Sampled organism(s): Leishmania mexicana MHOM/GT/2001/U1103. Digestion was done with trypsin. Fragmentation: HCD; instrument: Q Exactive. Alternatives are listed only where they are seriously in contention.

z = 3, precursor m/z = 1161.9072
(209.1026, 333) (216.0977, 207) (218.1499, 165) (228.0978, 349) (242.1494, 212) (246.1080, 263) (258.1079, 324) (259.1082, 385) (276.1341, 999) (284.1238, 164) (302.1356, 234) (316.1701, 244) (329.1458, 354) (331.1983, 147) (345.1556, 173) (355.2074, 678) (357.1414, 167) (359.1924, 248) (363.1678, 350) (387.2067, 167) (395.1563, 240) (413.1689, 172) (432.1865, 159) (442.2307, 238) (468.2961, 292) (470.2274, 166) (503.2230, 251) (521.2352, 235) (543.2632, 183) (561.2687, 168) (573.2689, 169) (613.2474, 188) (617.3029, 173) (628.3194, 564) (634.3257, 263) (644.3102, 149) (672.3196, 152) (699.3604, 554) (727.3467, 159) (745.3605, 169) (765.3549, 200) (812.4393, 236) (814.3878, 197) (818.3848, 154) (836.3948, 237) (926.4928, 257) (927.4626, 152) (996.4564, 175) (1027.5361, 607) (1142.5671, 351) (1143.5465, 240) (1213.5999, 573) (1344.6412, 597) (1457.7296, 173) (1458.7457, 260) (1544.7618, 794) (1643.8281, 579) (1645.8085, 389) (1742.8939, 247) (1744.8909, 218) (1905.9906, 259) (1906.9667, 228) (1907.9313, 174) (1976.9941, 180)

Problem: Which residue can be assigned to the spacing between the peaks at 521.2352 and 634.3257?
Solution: The distance between the peaks is 113.0905, which fits the residue mass of leucine or isoleucine (L/I), 113.0841.

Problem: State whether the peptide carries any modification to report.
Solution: Yes, the following: carbamidomethylation on C28.

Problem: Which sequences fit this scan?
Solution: FQSSAIMAIQEATEAYVVSLMADTNLAC(+57.02)IHAK
P(correct): 0.99

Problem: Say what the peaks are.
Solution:
209.1026 → int(HA)
216.0977 → int(QS)
218.1499 → y2
228.0978 → int(SSA-H2O)
242.1494 → int(IQ)
246.1080 → int(SSA)
258.1079 → int(QE)
259.1082 → b2-NH3
276.1341 → b2
284.1238 → int(EAT-H2O)
302.1356 → int(EAT)
316.1701 → int(AIM)
329.1458 → int(QEA)
345.1556 → b3-H2O
355.2074 → y3
359.1924 → int(SSAI)
363.1678 → b3
387.2067 → int(AIMA)
432.1865 → b4-H2O
442.2307 → int(AIQE)
468.2961 → y4
503.2230 → b5-H2O
521.2352 → b5
617.3029 → b6-NH3
628.3194 → y5
634.3257 → b6
699.3604 → y6
765.3549 → b7
812.4393 → y7
818.3848 → b8-H2O
836.3948 → b8
926.4928 → y8
1027.5361 → y9
1142.5671 → y10
1213.5999 → y11
1344.6412 → y12
1457.7296 → y13
1544.7618 → y14
1643.8281 → y15
1742.8939 → y16
1905.9906 → y17
1976.9941 → y18

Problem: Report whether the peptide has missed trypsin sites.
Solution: None present.